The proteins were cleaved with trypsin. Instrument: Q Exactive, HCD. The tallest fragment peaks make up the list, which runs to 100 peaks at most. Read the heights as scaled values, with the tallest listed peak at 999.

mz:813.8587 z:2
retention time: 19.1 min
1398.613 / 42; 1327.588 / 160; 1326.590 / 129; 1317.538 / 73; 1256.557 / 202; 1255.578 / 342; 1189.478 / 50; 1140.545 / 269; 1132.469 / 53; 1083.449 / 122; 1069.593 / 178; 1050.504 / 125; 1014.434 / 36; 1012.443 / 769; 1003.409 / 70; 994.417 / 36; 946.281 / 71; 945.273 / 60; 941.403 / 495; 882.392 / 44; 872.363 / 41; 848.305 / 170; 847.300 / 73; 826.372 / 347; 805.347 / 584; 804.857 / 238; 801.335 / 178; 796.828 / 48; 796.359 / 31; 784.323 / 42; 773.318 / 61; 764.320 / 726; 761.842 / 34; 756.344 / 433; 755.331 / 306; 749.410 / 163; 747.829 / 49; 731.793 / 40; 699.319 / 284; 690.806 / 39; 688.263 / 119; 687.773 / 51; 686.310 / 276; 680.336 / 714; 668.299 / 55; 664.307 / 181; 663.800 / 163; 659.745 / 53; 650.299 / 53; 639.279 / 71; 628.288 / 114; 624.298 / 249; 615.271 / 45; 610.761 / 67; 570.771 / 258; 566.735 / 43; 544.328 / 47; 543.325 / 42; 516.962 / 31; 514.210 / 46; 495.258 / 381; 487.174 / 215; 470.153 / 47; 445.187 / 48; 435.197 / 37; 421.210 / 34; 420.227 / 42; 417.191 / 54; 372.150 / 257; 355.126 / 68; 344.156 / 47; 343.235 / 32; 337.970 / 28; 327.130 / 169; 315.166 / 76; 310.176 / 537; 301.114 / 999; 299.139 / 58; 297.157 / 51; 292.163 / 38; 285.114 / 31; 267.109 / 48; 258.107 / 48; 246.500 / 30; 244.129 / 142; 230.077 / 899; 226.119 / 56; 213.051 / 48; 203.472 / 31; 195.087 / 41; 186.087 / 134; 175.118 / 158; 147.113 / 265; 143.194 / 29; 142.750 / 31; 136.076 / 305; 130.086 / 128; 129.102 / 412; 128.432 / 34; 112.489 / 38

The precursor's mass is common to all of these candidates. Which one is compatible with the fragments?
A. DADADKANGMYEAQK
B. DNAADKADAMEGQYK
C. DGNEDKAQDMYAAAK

DNAADKADAMEGQYK, option B.

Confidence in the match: 0.99
Annotated peaks:
129.102	y1-H2O
130.086	y1-NH3
136.076	Imm-Y
147.113	y1
186.087	NA internal
213.051	b2-NH3
230.077	b2
244.129	DK internal
258.107	AAD internal
292.163	y2-H2O
301.114	b3
310.176	y2
315.166	ADK internal
344.156	a4
355.126	b4-NH3
372.150	b4
420.227	y3-H2O
421.210	y3-NH3
470.153	b5-NH3
487.174	b5
495.258	y4
566.735	b11++
570.771	y10++
615.271	b6
624.298	y5
628.288	y11++
663.800	y12++
664.307	y12++ 13C
668.299	b7-H2O
686.310	b7
690.806	y13-NH3++
699.319	y13++
731.793	b14-H2O++
747.829	y14-NH3++
755.331	y6
756.344	y14++
784.323	b8-NH3
801.335	b8
804.857	parent-H2O++
805.347	parent-NH3++
826.372	y7
872.363	b9
941.403	y8
994.417	y9-H2O
1003.409	b10
1012.443	y9
1132.469	b11
1140.545	y10
1189.478	b12
1255.578	y11
1317.538	b13
1326.590	y12
1327.588	y12 13C